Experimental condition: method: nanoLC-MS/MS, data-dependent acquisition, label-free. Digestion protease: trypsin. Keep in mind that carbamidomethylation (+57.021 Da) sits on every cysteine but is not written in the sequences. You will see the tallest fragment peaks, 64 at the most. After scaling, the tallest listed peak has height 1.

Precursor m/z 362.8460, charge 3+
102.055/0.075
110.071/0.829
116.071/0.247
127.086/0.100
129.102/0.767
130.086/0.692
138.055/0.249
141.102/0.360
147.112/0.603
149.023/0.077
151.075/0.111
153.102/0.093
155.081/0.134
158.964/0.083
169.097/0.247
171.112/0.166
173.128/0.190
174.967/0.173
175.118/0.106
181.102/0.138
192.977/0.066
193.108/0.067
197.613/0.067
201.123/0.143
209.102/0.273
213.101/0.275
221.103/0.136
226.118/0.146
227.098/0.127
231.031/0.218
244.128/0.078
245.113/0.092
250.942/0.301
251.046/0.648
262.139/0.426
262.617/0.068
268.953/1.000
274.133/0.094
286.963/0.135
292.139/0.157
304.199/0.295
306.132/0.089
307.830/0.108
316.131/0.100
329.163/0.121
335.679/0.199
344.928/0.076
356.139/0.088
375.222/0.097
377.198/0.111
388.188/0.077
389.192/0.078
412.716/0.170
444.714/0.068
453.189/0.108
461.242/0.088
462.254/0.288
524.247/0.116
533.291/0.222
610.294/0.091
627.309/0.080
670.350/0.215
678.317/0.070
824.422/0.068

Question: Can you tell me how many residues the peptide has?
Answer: It contains 10 residues.

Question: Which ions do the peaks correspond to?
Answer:
147.112  y1
262.139  y2
375.222  y3
462.254  y4
533.291  y5
670.350  y6
335.679  y6++
444.714  y8++
329.163  y9+++
129.102  y1-H2O
130.086  y1-NH3
244.128  y2-H2O
245.113  y2-NH3
824.422  y8-CH4SO
412.716  y8-CH4SO++
171.112  a2
316.131  internal PAM[Oxidation]
356.139  internal AM[Oxidation]H
453.189  internal PAM[Oxidation]H
110.071  imm(H)

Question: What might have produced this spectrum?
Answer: TPAM[Oxidation]HASLDK
Conf.: 99%
Alternatives: none found